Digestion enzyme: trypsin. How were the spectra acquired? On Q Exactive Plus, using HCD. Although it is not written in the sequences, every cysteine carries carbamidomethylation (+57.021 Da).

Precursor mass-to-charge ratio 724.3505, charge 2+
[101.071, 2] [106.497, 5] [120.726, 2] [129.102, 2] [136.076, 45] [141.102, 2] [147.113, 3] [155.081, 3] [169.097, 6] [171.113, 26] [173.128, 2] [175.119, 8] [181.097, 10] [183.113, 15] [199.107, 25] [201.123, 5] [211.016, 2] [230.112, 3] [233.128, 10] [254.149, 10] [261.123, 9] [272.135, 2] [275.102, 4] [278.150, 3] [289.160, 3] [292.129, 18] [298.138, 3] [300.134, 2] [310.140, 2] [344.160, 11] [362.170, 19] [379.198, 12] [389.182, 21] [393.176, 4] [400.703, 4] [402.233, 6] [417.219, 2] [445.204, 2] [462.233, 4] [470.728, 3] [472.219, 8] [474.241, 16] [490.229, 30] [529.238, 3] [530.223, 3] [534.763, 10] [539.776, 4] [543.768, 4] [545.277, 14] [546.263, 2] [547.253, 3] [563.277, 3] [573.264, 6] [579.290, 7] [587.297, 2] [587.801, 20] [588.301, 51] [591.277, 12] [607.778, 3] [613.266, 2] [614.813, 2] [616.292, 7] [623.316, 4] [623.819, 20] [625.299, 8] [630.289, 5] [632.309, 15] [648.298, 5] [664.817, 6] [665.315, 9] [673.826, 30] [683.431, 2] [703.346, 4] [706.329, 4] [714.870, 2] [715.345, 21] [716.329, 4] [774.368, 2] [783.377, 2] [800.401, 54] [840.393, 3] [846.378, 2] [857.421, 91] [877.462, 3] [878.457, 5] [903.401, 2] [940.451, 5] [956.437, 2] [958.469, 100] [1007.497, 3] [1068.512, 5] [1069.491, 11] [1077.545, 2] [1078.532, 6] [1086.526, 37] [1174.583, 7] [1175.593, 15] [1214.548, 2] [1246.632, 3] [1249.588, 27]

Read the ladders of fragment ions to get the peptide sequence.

The precursor appears at m/z 724.3505 with charge 2+; its neutral mass is 1446.686 Da.

Series: y; read from: C-terminus; start: water plus a proton (19.018):
y1 175.119: +156.101 = R
y2 289.160: +114.041 = N
y ion 417.219: +128.059 = possibly Q, or A + G (order not shown)
y ion 474.241: +57.022 = G
y ion 545.277: +71.036 = A
y ion 632.309: +87.032 = S
y ion 703.346: +71.037 = A
y ion 800.401: +97.055 = P
y ion 857.421: +57.020 = G
y ion 958.469: +101.048 = T
y ion 1086.526: +128.057 = Q
y ion 1249.588: +163.062 = Y
From the final y ion to the full peptide (MH+): 198.11 = possibly P + T (order not shown)

b series | from N-terminus | start H+ (1.007):
b2 199.107: +198.100 = possibly P + T (order not shown)
b3 362.170: +163.063 = Y
b4 490.229: +128.059 = Q
b5 591.277: +101.048 = T
b6 648.298: +57.021 = G

These singly charged ions give only part of the sequence: {198.100}YQTGPASAG{128.059}NR.

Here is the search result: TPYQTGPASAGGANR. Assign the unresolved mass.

The gap of 198.100 is TP, calculated 198.100.
The gap of 128.059 is GA, calculated 128.059.
The peptide's calculated mass is 1446.685 Da.

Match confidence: 99%
Peaks accounted for: 175.119 (y1), 289.160 (y2), 417.219 (y4), 474.241 (y5), 545.277 (y6), 632.309 (y7), 703.346 (y8), 800.401 (y9), 400.703 (y9++), 857.421 (y10), 958.469 (y11), 1086.526 (y12), 543.768 (y12++), 1249.588 (y13), 625.299 (y13++), 673.826 (y14++), 199.107 (b2), 362.170 (b3), 490.229 (b4), 591.277 (b5), 648.298 (b6), 272.135 (y2-NH3), 783.377 (y9-NH3), 840.393 (y10-NH3), 940.451 (y11-H2O), 470.728 (y11-H2O++), 1068.512 (y12-H2O), 1069.491 (y12-NH3), 534.763 (y12-H2O++), 616.292 (y13-H2O++), 664.817 (y14-H2O++), 665.315 (y14-NH3++), 181.097 (b2-H2O), 344.160 (b3-H2O), 472.219 (b4-H2O), 573.264 (b5-H2O), 630.289 (b6-H2O), 956.437 (b10-H2O), 171.113 (a2), 462.233 (a4), 563.277 (a5), 715.345 (p-H2O++), 141.102 (int PA-CO), 155.081 (int GP), 169.097 (int PA), 230.112 (int QT), 233.128 (int PY-CO), 261.123 (int PY), 292.129 (int YQ), 389.182 (int PYQ), 393.176 (int YQT), 547.253 (int PYQTG), 101.071 (imm. Q), 136.076 (imm. Y)